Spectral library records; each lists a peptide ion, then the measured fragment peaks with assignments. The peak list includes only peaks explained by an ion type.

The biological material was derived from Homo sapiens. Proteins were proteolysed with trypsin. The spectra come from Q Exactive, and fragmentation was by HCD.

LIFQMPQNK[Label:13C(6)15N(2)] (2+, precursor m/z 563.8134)
pico m/z 101.071, int. 56 immonium Q; pico m/z 104.053, int. 11 immonium M;
pico m/z 120.081, int. 446 immonium F; pico m/z 137.117, int. 65 y1-H2O;
pico m/z 155.128, int. 33 y1; pico m/z 198.124, int. 20 int(PQ-CO);
pico m/z 199.181, int. 1000 a2; pico m/z 226.119, int. 115 int(PQ);
pico m/z 227.176, int. 350 b2; pico m/z 233.166, int. 58 int(IF-CO);
pico m/z 247.645, int. 10 y4++; pico m/z 248.139, int. 14 int(FQ-CO);
pico m/z 251.161, int. 21 y2-H2O; pico m/z 252.144, int. 21 y2-NH3;
pico m/z 260.109, int. 18 int(QM); pico m/z 261.160, int. 25 int(IF);
pico m/z 269.170, int. 181 y2; pico m/z 276.135, int. 326 int(FQ);
pico m/z 340.162, int. 83 int(PQN); pico m/z 357.159, int. 24 int(QMP);
pico m/z 374.244, int. 30 b3; pico m/z 379.218, int. 15 y3-H2O;
pico m/z 380.201, int. 53 y3-NH3; pico m/z 389.220, int. 37 int(IFQ);
pico m/z 397.227, int. 37 y3; pico m/z 407.173, int. 51 int(FQM);
pico m/z 442.216, int. 32 y7-NH3++; pico m/z 450.730, int. 14 y7++;
pico m/z 471.202, int. 20 int(MPQN); pico m/z 476.272, int. 48 y4-H2O;
pico m/z 477.256, int. 95 y4-NH3; pico m/z 494.282, int. 848 y4;
pico m/z 502.301, int. 20 b4; pico m/z 608.296, int. 31 y5-NH3;
pico m/z 625.323, int. 392 y5; pico m/z 736.355, int. 135 y6-NH3;
pico m/z 753.380, int. 97 y6; pico m/z 883.419, int. 24 y7-NH3;
pico m/z 900.450, int. 504 y7; pico m/z 1013.536, int. 34 y8
P(correct): 0.99

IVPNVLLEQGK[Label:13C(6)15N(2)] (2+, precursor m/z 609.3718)
pico m/z 101.071, int. 112 immonium Q; pico m/z 137.117, int. 89 y1-H2O;
pico m/z 155.128, int. 113 y1; pico m/z 184.108, int. 185 int(PN-CO);
pico m/z 185.165, int. 990 a2; pico m/z 197.129, int. 217 int(VP);
pico m/z 212.104, int. 1000 int(PN); pico m/z 212.149, int. 215 y2;
pico m/z 213.160, int. 250 b2; pico m/z 311.172, int. 640 int(VPN);
pico m/z 323.181, int. 110 y3-NH3; pico m/z 340.208, int. 209 y3;
pico m/z 407.232, int. 71 b4-NH3; pico m/z 424.256, int. 158 b4;
pico m/z 451.238, int. 138 y4-H2O; pico m/z 469.251, int. 292 y4;
pico m/z 494.783, int. 97 y9-NH3++; pico m/z 503.295, int. 876 y9++;
pico m/z 537.338, int. 88 int(PNVLL); pico m/z 582.334, int. 618 y5;
pico m/z 600.865, int. 321 precursor-NH3++; pico m/z 695.419, int. 646 y6;
pico m/z 794.487, int. 566 y7; pico m/z 908.532, int. 536 y8;
pico m/z 1005.586, int. 751 y9
P(correct): 0.99

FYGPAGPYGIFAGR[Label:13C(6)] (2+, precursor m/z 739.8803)
pico m/z 120.081, int. 511 immonium F; pico m/z 127.087, int. 241 int(GP-CO);
pico m/z 136.076, int. 567 immonium Y; pico m/z 141.102, int. 142 int(PA-CO);
pico m/z 155.082, int. 340 int(GP); pico m/z 164.113, int. 25 y1-NH3;
pico m/z 169.097, int. 147 int(PA); pico m/z 171.113, int. 46 int(GI);
pico m/z 181.139, int. 74 y1; pico m/z 221.093, int. 21 int(YG);
pico m/z 221.133, int. 26 y2-NH3; pico m/z 226.119, int. 251 int(GPA);
pico m/z 238.161, int. 98 y2; pico m/z 283.144, int. 634 a2;
pico m/z 309.198, int. 83 y3; pico m/z 311.140, int. 144 b2;
pico m/z 318.146, int. 96 int(YGP); pico m/z 368.160, int. 84 b3;
pico m/z 389.183, int. 42 int(YGPA); pico m/z 431.230, int. 21 int(PYGI);
pico m/z 443.749, int. 106 y8++; pico m/z 456.267, int. 241 y4;
pico m/z 472.259, int. 84 y9++; pico m/z 508.257, int. 49 a5;
pico m/z 518.239, int. 34 b5-H2O; pico m/z 536.250, int. 23 b5;
pico m/z 543.260, int. 70 int(PAGPYG); pico m/z 556.303, int. 292 y11++;
pico m/z 565.276, int. 45 a6; pico m/z 569.353, int. 87 y5;
pico m/z 584.815, int. 256 y12++; pico m/z 593.272, int. 37 b6;
pico m/z 626.372, int. 337 y6; pico m/z 789.438, int. 125 y7;
pico m/z 869.461, int. 26 y8-NH3; pico m/z 886.489, int. 823 y8;
pico m/z 943.511, int. 1000 y9; pico m/z 1014.548, int. 411 y10;
pico m/z 1111.601, int. 257 y11; pico m/z 1168.623, int. 579 y12
P(correct): 0.99

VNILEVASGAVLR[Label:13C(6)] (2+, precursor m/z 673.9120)
pico m/z 143.118, int. 18 int(VA-CO); pico m/z 171.113, int. 17 int(VA);
pico m/z 181.139, int. 107 y1; pico m/z 186.124, int. 47 a2;
pico m/z 197.093, int. 71 b2-NH3; pico m/z 199.181, int. 69 int(IL-CO);
pico m/z 200.139, int. 78 int(NI-CO); pico m/z 201.125, int. 33 int(EV-CO);
pico m/z 214.119, int. 1000 b2; pico m/z 215.141, int. 24 int(LE-CO);
pico m/z 216.097, int. 14 int(ASG); pico m/z 227.175, int. 61 int(IL);
pico m/z 228.135, int. 109 int(NI); pico m/z 229.118, int. 19 int(EV);
pico m/z 243.134, int. 64 int(LE); pico m/z 277.197, int. 16 y2-NH3;
pico m/z 294.224, int. 31 y2; pico m/z 299.208, int. 52 a3;
pico m/z 327.203, int. 384 b3; pico m/z 341.219, int. 57 int(NIL);
pico m/z 342.203, int. 32 int(LEV); pico m/z 356.216, int. 41 int(ILE);
pico m/z 393.293, int. 15 y3; pico m/z 440.292, int. 31 b4;
pico m/z 470.261, int. 38 int(NILE); pico m/z 521.351, int. 116 y5;
pico m/z 552.298, int. 26 b5-NH3; pico m/z 569.329, int. 61 b5;
pico m/z 608.384, int. 238 y6; pico m/z 679.420, int. 455 y7;
pico m/z 778.489, int. 451 y8; pico m/z 907.532, int. 628 y9;
pico m/z 1020.616, int. 534 y10; pico m/z 1133.700, int. 154 y11
P(correct): 0.99

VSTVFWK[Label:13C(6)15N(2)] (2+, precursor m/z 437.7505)
pico m/z 120.081, int. 454 immonium F; pico m/z 137.117, int. 155 y1-H2O;
pico m/z 155.128, int. 336 y1; pico m/z 159.092, int. 445 immonium W;
pico m/z 159.113, int. 845 a2; pico m/z 169.097, int. 123 b2-H2O;
pico m/z 187.108, int. 363 b2; pico m/z 270.144, int. 347 b3-H2O;
pico m/z 288.156, int. 199 b3; pico m/z 323.197, int. 96 y2-H2O;
pico m/z 324.181, int. 75 y2-NH3; pico m/z 341.207, int. 866 y2;
pico m/z 348.191, int. 160 int(TVF); pico m/z 433.225, int. 67 int(VFW);
pico m/z 435.224, int. 104 int(STVF); pico m/z 488.275, int. 964 y3;
pico m/z 587.343, int. 320 y4; pico m/z 688.393, int. 515 y5;
pico m/z 757.408, int. 64 y6-H2O; pico m/z 775.424, int. 1000 y6
P(correct): 0.99

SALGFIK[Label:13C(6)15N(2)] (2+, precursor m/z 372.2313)
pico m/z 120.081, int. 403 immonium F; pico m/z 131.082, int. 1000 a2;
pico m/z 137.117, int. 239 y1-H2O; pico m/z 155.128, int. 379 y1;
pico m/z 159.077, int. 321 b2; pico m/z 242.151, int. 128 int(ALG);
pico m/z 250.200, int. 42 y2-H2O; pico m/z 268.212, int. 293 y2;
pico m/z 293.197, int. 33 y5++; pico m/z 318.182, int. 264 int(LGF);
pico m/z 389.218, int. 18 int(ALGF); pico m/z 415.279, int. 71 y3;
pico m/z 458.238, int. 35 b5-H2O; pico m/z 472.302, int. 381 y4;
pico m/z 585.386, int. 484 y5; pico m/z 656.425, int. 82 y6
P(correct): 0.99